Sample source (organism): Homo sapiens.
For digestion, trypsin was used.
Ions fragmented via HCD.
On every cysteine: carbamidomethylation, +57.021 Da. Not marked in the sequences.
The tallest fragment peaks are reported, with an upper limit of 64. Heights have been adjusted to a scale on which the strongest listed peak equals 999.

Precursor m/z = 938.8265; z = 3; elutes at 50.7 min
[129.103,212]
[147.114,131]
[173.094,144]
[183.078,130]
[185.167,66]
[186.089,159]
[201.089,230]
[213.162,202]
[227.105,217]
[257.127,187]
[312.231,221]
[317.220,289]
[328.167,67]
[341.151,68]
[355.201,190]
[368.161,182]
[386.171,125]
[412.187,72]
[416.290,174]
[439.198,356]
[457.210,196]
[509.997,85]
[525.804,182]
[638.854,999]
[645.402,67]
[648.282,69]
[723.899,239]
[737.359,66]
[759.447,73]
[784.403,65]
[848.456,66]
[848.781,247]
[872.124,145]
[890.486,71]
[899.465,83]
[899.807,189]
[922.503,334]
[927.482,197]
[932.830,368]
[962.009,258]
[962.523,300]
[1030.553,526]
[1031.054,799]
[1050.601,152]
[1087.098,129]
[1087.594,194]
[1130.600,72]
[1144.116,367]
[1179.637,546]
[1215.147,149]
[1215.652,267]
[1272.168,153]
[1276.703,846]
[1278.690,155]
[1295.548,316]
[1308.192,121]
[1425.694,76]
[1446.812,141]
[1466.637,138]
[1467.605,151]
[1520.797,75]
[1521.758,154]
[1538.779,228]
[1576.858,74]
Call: EAANAANIHSFIEGLPEKYNTQVGLK (confidence 99%)
Mods: none | Molecular formula: C125H196N34O40 | Theoretical neutral mass: 2813.4348 Da | Precursor error: +8.1 ppm | Explained intensity: 77% | Bonds covered: 19 of 25 | Protein match: ATP-binding cassette sub-family B member 5 (ABCB5, Q2M3G0) | Location: 1127-1152 | Residues the ladder does not order: E1-A2, S10-E13, T21-Q22, G24-L25
Annotated peaks: 147.11 (y1); 317.22 (y3); 416.29 (y4); 645.40 (y6); 759.45 (y7); 922.50 (y8); 1050.60 (y9); 525.80 (y9(2+)); 1179.64 (y10); 1276.70 (y11); 638.85 (y11(2+)); 1446.81 (y13); 723.90 (y13(2+)); 962.01 (y17(2+)); 1030.55 (y18(2+)); 1087.10 (y19(2+)); 1144.12 (y20(2+)); 1215.15 (y22(2+)); 1272.17 (y23(2+)); 848.46 (y23(3+)); 201.09 (b2); 386.17 (b4); 457.21 (b5); 1425.69 (b14); 1538.78 (b15); 129.10 (y1-H2O); 183.08 (b2-H2O); 368.16 (b4-H2O); 439.20 (b5-H2O); 737.36 (b8-H2O); 1521.76 (b15-NH3); 173.09 (a2); 932.83 (prec-H2O(3+)); 186.09 (int AN); 227.11 (int PE); 257.13 (int AAN); 328.17 (int AANA); 355.20 (int PEK); 1031.05 (y18(2+) isotope); 1087.59 (y19(2+) isotope); 1215.65 (y22(2+) isotope)